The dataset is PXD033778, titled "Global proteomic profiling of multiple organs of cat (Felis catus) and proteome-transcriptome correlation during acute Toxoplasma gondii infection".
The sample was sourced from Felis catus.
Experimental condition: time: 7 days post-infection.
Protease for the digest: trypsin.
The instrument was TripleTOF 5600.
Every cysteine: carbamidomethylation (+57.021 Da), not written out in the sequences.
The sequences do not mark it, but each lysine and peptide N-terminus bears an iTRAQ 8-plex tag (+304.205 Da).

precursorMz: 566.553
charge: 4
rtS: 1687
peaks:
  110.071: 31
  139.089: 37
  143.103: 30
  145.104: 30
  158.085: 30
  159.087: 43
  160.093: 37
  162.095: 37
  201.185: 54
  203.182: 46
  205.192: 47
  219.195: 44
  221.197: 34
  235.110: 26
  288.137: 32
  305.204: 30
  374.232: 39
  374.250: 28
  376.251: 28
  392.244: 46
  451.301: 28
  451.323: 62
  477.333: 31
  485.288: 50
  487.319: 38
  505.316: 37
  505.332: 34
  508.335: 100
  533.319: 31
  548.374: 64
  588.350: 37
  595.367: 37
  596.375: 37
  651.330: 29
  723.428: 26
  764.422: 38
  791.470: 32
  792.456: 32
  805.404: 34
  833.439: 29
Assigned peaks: 451.323 y1 | 508.335 y2 | 595.367 y3 | 723.428 y4 | 392.244 b1 | 505.332 b2 | 791.470 b5 | 487.319 b2-H2O | 477.333 a2
Peptide matches:
- SLTGQASFVDTEQSGK: 0.90
Elemental formula: C83[13C]14H159N25[15N]2O34
Theoretical neutral mass: 2262.1953 Da
Source protein: Aminoglycoside phosphotransferase domain-containing protein (ACAD10, A0ABI8ACX2)
Residues: 571-586
Measured neutral mass: 2262.183 Da
Order taken from the database: T3-Q5, A6-E12